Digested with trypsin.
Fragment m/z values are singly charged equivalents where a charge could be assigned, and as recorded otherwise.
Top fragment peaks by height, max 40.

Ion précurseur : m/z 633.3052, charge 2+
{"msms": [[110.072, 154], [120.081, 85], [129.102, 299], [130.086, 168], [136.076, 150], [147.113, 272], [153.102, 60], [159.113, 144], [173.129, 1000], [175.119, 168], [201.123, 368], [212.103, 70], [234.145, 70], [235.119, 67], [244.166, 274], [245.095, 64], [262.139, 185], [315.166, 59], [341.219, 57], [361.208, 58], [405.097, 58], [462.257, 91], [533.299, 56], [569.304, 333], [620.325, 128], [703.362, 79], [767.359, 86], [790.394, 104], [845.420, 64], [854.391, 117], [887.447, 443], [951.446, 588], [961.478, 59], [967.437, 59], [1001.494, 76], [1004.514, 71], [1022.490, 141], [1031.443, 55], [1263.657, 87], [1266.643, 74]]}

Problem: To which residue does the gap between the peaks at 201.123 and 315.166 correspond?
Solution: Measured gap 114.043 versus residue mass 114.043: a match to asparagine (N).

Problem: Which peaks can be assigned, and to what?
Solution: 173.129 a2, 951.446 y9, 887.447 y9-CH4SO, 201.123 b2, 129.102 y1-H2O, 147.113 y1, 262.139 y2, 130.086 y1-NH3, 620.325 y6, 854.391 y8, 790.394 y8-CH4SO, 462.257 y4, 767.359 y7, 703.362 y7-CH4SO, 1001.494 y10-CH4SO, 212.103 internal-NP, 315.166 b3, 361.208 y3

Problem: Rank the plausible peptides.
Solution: SLNPSM(+15.99)SATVDK 99%

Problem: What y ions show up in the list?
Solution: y1, y2, y3, y4, y6, y7, y8 and y9.

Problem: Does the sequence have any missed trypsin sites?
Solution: No.

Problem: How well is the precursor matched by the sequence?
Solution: By calculation the m/z is 633.3057, which means an error of -0.8 ppm.